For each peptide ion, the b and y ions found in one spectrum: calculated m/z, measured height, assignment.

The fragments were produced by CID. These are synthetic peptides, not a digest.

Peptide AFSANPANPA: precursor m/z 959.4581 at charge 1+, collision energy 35
469.241 17 y5
491.225 3 b5
583.283 4 y6
588.278 3 b6
659.315 5 b7
741.353 3 y8
773.358 100 b8
870.410 5 b9

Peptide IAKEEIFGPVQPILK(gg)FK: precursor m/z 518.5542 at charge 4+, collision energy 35
254.834 3 y5+++
294.181 4 y2
325.205 5 y4++
342.700 5 b6++
395.245 3 y9+++
414.252 4 y10+++
416.234 3 b7++
430.274 100 y6++
442.266 1 b4
444.745 25 b8++
463.275 12 y11+++
493.271 12 b9++
494.303 12 y7++
500.969 3 y12+++
536.319 14 y3
542.805 27 b10++
543.837 19 y8++
571.309 8 b5
592.364 17 y9++
593.345 14 b15+++
606.835 34 b11++
620.874 17 y10++
629.696 5 y15+++
642.368 3 b16+++
649.403 50 y4
653.375 6 y16+++
655.361 7 b12++
684.393 16 b6
694.408 14 y11++
711.903 4 b13++
762.487 3 y5
768.445 1 b14++
831.461 6 b7
859.540 52 y6
888.483 4 b8
889.514 3 b15++
1084.604 2 b10

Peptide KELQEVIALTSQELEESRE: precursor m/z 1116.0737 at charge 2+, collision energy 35
371.229 6 b3
391.194 11 y3
499.287 11 b4
512.805 4 b9++
520.236 13 y4
553.752 11 y9++
563.329 2 b10++
628.330 21 b5
649.279 21 y5
660.818 4 y11++
670.875 9 b12++
696.336 6 y12++
727.398 30 b6
735.396 9 b13++
752.878 6 y13++
762.363 19 y6
802.412 4 y14++
840.483 60 b7
856.459 40 b15++
866.934 9 y15++
891.405 21 y7
911.520 43 b8
930.963 9 y16++
964.497 13 b17++
987.505 17 y17++
1019.464 36 y8
1024.604 49 b9
1042.547 87 b18++
1052.026 47 y18++
1106.496 57 y9
1125.651 9 b10
1207.544 96 y10
1212.683 4 b11
1320.628 64 y11
1340.742 9 b12
1391.665 100 y12
1469.785 9 b13
1504.749 60 y13
1582.869 11 b14
1603.817 19 y14
1711.911 9 b15
1732.860 13 y15
1840.954 9 b16
1860.919 9 y16
1974.003 4 y17

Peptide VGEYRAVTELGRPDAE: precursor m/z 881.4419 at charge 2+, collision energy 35
431.177 2 y4
605.304 3 b5
644.300 5 y6
657.344 1 y12++
666.357 13 b12++
676.341 1 b6
714.883 1 b13++
738.876 36 y13++
757.384 9 y7
772.397 100 b14++
775.410 2 b7
807.915 9 b15++
987.474 5 y9
1005.500 10 b9
1086.543 3 y10
1118.584 4 b10
1157.580 6 y11
1175.605 2 b11
1476.744 2 y13

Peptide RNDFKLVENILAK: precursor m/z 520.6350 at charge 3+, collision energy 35
218.150 6 y2
271.151 3 b2
331.234 7 y3
386.178 100 b3
387.716 46 b6++
393.740 3 y7++
437.251 19 b7++
444.318 8 y4
450.282 11 y8++
501.772 31 b8++
514.329 2 y9++
533.247 27 b4
558.361 18 y5
587.863 93 y10++
615.336 12 b10++
645.377 5 y11++
661.342 43 b5
671.878 6 b11++
687.404 58 y6
702.398 2 y12++
707.396 10 b12++
774.426 5 b6
786.472 57 y7
873.494 2 b7
899.556 40 y8

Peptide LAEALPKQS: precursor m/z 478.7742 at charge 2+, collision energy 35
185.128 16 b2
234.108 3 y2
314.171 11 b3
362.203 4 y3
385.208 21 b4
386.714 10 y7++
422.232 1 y8++
426.253 19 b8++
459.256 100 y4
498.292 48 b5
572.340 19 y5
595.345 2 b6
643.377 20 y6
723.440 10 b7
772.420 23 y7
843.457 3 y8
851.499 10 b8

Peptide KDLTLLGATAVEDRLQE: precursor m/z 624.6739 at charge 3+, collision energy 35
276.119 7 y2
371.229 1 b7++
389.203 2 y3
444.725 4 y7++
457.271 3 b9++
458.261 1 b4
480.243 1 y8++
492.790 9 b10++
530.767 2 y9++
542.324 9 b11++
545.304 2 y4
566.286 1 y10++
571.345 3 b5
606.845 8 b12++
660.331 10 y5
664.359 2 b13++
684.429 3 b6
741.451 4 b7
742.409 30 b14++
789.374 20 y6
798.951 100 b15++
812.488 3 b8
862.981 86 b16++
872.460 3 y16++
888.442 11 y7
913.535 2 b9
959.479 1 y8
984.572 5 b10
1083.641 1 b11

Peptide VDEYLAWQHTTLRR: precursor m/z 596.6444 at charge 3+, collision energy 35
215.103 7 b2
344.145 5 b3
392.233 3 y6++
456.262 6 y7++
507.209 4 b4
545.352 2 y4
549.302 19 y8++
571.767 2 b9++
584.820 33 y9++
620.293 3 b5
641.362 30 y10++
646.399 2 y5
691.330 3 b6
722.894 45 y11++
787.415 100 y12++
807.407 2 b13++
844.929 61 y13++
877.409 2 b7

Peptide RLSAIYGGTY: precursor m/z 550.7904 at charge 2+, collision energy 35
182.081 10 y1
283.129 4 y2
340.150 2 y3
357.224 2 b3
397.172 3 y4
409.730 1 b8++
428.262 2 b4
460.253 20 b9++
541.346 100 b5
560.235 10 y5
673.319 1 y6
704.409 13 b6
761.430 4 b7
818.452 7 b8
919.500 26 b9